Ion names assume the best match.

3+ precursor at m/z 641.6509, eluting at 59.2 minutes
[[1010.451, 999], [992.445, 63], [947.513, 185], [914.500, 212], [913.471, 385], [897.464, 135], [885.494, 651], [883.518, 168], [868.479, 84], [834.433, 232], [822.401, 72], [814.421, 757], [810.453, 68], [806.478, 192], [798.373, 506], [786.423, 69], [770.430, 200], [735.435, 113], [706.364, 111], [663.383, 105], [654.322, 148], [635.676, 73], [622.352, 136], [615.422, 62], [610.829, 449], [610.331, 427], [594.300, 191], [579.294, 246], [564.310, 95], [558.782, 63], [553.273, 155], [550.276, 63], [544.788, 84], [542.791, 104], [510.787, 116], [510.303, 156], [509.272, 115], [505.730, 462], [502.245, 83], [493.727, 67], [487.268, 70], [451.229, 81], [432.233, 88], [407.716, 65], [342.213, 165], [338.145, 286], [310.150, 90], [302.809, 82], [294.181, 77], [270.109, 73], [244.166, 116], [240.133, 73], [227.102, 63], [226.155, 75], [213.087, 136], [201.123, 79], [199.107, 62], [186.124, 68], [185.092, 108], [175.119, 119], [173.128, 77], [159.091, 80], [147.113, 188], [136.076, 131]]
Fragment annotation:
175.119	y(1)
553.273	y(5)
654.322	y(6)
798.373	y(8)
1010.451	y(10)
505.730	y(10) 2+
610.331	b(5)
814.421	b(7)
407.716	b(7) 2+
992.445	y(10)-H2O
240.133	b(4)-NH3 2+
822.401	b(16)-H2O 2+
786.423	a(7)
270.109	internal PDG
Hits:
1) REPLNFGVPDGSTGFSSR [90%]
Mods: none; Elemental formula: C83H127N25O28; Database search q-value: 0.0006; Source protein: Receptor-binding cancer antigen expressed on SiSo cells (Ebag9, Q9D0V7); Location: 113-130; Measured neutral mass: 1921.931 Da; Residues whose order the peaks leave open: R1-N5, F6-G7, P9-D10, G11-S12, G14-S17

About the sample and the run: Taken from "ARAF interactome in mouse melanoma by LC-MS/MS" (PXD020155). Sample from Mus musculus. Conditions of this sample: strain: NRAS-mutated mouse melanoma cells; material: cultured melanoma cells; medium: HAM F-12 with 10% fetal bovine serum; extract: anti-ARAF immunoprecipitation, on-bead tryptic digest. Peptides were produced with trypsin as the protease. Instrument: Q Exactive HF-X (fragmentation by HCD).